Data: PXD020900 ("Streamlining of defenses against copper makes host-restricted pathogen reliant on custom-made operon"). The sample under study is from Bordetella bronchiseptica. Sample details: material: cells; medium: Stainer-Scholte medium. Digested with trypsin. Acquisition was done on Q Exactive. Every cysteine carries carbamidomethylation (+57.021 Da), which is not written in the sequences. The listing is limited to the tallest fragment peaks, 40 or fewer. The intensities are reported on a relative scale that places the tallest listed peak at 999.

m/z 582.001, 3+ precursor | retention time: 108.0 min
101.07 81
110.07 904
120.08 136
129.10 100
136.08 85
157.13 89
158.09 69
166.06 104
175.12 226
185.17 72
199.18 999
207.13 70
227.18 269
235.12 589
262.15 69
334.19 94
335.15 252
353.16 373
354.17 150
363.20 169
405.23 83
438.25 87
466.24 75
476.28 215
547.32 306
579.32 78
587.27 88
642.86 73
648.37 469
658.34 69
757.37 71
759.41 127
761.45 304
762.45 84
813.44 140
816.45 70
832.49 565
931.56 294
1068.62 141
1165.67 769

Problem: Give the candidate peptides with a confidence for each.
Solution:
1) LLSQHPHVALTAITSR: confident, 99%

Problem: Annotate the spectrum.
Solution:
101.07 imm Q
110.07 imm H
158.09 y(1)-NH3
175.12 y(1)
199.18 a(2)
207.13 internal-HP-CO
227.18 b(2)
235.12 internal-HP
262.15 y(2)
334.19 internal-PHV
335.15 internal-SQH-H2O
353.16 internal-SQH
363.20 y(3)
405.23 internal-PHVA
466.24 internal-LSQH
476.28 y(4)
547.32 y(5)
579.32 b(5)
642.86 y(12)-H2O^2
648.37 y(6)
759.41 y(14)^2
761.45 y(7)
813.44 b(7)
832.49 y(8)
931.56 y(9)
1068.62 y(10)
1165.67 y(11)